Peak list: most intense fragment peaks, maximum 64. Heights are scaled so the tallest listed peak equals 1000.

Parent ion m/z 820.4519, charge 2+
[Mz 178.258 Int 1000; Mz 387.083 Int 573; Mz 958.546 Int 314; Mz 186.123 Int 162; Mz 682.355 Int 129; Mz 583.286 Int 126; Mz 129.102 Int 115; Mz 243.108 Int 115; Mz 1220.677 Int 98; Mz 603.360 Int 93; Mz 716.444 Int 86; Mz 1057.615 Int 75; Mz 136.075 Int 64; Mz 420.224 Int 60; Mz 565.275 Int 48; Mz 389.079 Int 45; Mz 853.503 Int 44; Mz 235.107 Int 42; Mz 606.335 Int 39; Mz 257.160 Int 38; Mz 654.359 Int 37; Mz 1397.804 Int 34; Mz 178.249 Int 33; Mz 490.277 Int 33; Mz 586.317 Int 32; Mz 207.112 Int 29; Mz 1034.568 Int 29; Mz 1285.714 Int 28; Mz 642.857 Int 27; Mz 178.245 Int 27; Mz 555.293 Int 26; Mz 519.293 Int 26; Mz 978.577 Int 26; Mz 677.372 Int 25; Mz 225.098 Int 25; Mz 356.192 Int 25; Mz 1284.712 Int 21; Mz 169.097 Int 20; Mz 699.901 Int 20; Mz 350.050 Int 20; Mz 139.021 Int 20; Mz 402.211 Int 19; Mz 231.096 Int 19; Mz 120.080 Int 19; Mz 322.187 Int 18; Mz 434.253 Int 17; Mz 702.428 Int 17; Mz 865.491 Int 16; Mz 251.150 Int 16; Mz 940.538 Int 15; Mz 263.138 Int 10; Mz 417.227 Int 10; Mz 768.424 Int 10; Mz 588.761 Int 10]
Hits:
#1 YAGKYVPAIAHLIHS, near certain
Modified residues: none | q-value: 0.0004 | Protein: Probable serine carboxypeptidase CPVL (CPVL, Q9H3G5) | Species: Homo sapiens | Precursor neutral mass: 1638.889 Da | Order not fixed by the main ion series: Y1-A2, G3-K4, P7-I9, H14-S15
Assignments:
[Mz 178.258 Int 1000 unknown; Mz 387.083 Int 573 unknown; Mz 958.546 Int 314 y9; Mz 186.123 Int 162 unknown; Mz 682.355 Int 129 b6; Mz 583.286 Int 126 b5; Mz 129.102 Int 115 unknown; Mz 243.108 Int 115 y2; Mz 1220.677 Int 98 y11; Mz 603.360 Int 93 int. PAIAHL; Mz 716.444 Int 86 unknown; Mz 1057.615 Int 75 y10; Mz 136.075 Int 64 imm. Y; Mz 420.224 Int 60 b4; Mz 565.275 Int 48 b5-H2O; Mz 389.079 Int 45 unknown; Mz 853.503 Int 44 unknown; Mz 235.107 Int 42 b2; Mz 606.335 Int 39 y5; Mz 257.160 Int 38 int. AGK; Mz 654.359 Int 37 a6; Mz 1397.804 Int 34 b13; Mz 178.249 Int 33 unknown; Mz 490.277 Int 33 int. PAIAH; Mz 586.317 Int 32 b11^2+; Mz 207.112 Int 29 a2; Mz 1034.568 Int 29 b10; Mz 1285.714 Int 28 b12 M+1; Mz 642.857 Int 27 b12^2+; Mz 178.245 Int 27 unknown; Mz 555.293 Int 26 a5; Mz 519.293 Int 26 unknown; Mz 978.577 Int 26 unknown; Mz 677.372 Int 25 y6; Mz 225.098 Int 25 y2-H2O; Mz 356.192 Int 25 y3; Mz 1284.712 Int 21 b12; Mz 169.097 Int 20 unknown; Mz 699.901 Int 20 unknown; Mz 350.050 Int 20 unknown; Mz 139.021 Int 20 unknown; Mz 402.211 Int 19 b4-H2O; Mz 231.096 Int 19 unknown; Mz 120.080 Int 19 unknown; Mz 322.187 Int 18 int. IAH; Mz 434.253 Int 17 unknown; Mz 702.428 Int 17 unknown; Mz 865.491 Int 16 unknown; Mz 251.150 Int 16 unknown; Mz 940.538 Int 15 y9-H2O; Mz 263.138 Int 10 unknown; Mz 417.227 Int 10 unknown; Mz 768.424 Int 10 unknown; Mz 588.761 Int 10 unknown]

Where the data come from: Sample species: Homo sapiens. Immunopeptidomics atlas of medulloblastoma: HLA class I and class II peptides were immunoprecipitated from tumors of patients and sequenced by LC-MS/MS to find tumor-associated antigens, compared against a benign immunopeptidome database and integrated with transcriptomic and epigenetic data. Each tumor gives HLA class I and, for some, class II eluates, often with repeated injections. Sample conditions: material: brain tumor tissue; clinical group: medulloblastoma; extract: HLA class II immunoprecipitation (Tü39 and L243). The workflow contained no protease digestion step. How were the spectra acquired? On Orbitrap Fusion Lumos, using HCD.